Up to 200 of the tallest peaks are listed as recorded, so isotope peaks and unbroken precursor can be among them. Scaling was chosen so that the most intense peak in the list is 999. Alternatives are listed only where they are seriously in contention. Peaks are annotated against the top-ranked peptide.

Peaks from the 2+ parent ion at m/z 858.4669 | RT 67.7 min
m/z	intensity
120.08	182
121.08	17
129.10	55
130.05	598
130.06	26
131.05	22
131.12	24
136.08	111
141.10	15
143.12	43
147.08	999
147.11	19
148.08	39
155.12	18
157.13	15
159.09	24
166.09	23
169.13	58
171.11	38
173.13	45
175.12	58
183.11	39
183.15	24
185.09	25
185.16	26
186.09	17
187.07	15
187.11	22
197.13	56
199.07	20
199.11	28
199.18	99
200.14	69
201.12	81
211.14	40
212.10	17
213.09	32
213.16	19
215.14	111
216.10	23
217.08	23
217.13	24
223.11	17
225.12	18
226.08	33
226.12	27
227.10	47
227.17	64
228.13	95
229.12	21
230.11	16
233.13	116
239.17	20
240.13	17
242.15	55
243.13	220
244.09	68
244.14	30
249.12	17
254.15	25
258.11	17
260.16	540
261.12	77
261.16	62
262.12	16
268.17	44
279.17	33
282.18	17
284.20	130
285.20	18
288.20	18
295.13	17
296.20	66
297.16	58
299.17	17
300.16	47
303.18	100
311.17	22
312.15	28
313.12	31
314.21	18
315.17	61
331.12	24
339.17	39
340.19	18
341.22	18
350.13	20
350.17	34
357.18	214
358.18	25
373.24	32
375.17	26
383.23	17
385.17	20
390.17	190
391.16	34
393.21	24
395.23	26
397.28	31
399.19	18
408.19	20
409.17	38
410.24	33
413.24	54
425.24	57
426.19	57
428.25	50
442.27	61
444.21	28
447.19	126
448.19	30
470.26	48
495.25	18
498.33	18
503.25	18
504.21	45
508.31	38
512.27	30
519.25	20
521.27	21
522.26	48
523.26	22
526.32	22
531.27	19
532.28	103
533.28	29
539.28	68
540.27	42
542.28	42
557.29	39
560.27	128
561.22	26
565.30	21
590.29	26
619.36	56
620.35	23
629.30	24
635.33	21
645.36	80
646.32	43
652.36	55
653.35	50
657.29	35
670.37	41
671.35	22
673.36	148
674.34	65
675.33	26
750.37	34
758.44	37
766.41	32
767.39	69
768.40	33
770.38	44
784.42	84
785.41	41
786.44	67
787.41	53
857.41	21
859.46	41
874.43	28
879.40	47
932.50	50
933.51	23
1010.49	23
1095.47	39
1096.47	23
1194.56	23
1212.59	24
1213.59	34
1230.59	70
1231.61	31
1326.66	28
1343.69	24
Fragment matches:
- y1-NH3, 130.05
- y1-NH3 13C, 131.05
- Y immonium, 136.08
- internal GL-CO, 143.12
- y1, 147.08
- y1 13C, 148.08
- internal GL, 171.11
- internal LS-CO, 173.13
- internal LS-H2O, 183.11
- internal EG, 187.07
- internal LL-CO, 199.18
- internal NL-CO, 200.14
- internal LS, 201.12
- internal NP, 212.10
- a2, 215.14
- internal EN-CO, 216.10
- b2-H2O, 225.12
- internal EN-H2O, 226.08
- internal LL, 227.17
- internal NL, 228.13
- internal PY-CO, 233.13
- y2-H2O, 242.15
- b2, 243.13
- internal EN, 244.09
- b2 13C, 244.14
- y2, 260.16
- internal PY, 261.12
- y2 13C, 261.16
- internal GLL, 284.20
- internal GLL 13C, 285.20
- internal LSL-H2O, 296.20
- internal NLS-H2O, 297.16
- internal EGL, 300.16
- internal LSL, 314.21
- internal NLS, 315.17
- b3-H2O, 339.17
- internal YEG, 350.13
- b3, 357.18
- b3 13C, 358.18
- y3, 373.24
- internal NPY, 375.17
- internal PYE, 390.17
- internal GLLL, 397.28
- internal EGLL, 413.24
- internal NLSL, 428.25
- a4, 442.27
- internal ENLS, 444.21
- internal PYEG, 447.19
- internal PYEG 13C, 448.19
- b4, 470.26
- internal NPYE, 504.21
- y5-NH3, 526.32
- b5-H2O, 539.28
- b5-NH3, 540.27
- b5, 557.29
- internal PYEGL, 560.27
- b6-H2O, 652.36
- b6-NH3, 653.35
- b6, 670.37
- internal PYEGLL, 673.36
- b7-H2O, 766.41
- b7-NH3, 767.39
- b7-NH3 13C, 768.40
- b7, 784.42
- b7 13C, 785.41
- y8, 932.50
- y8 13C, 933.51
- b11-H2O, 1212.59
- b11-NH3, 1213.59
- b11, 1230.59
- b11 13C, 1231.61
- b12-NH3, 1326.66
- b12, 1343.69
ID: LENLSLNPYEGLLLQ, probability 99%
Modifications: none
Theoretical neutral mass: 1714.9142 Da
Matched intensity: 66%
Observed mass: 1714.919 Da
Peptide ends: one end was not made by the enzyme

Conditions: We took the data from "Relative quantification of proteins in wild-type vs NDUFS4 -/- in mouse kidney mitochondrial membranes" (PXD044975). Sample source (organism): Mus musculus. Sample details: material: kidney mitochondrial membranes; genotype: Ndufs4 knockout (-/-); health: Leigh syndrome model; time: age 4-5 weeks. The digestion used trypsin. Note that the data were acquired on Q Exactive HF with HCD fragmentation.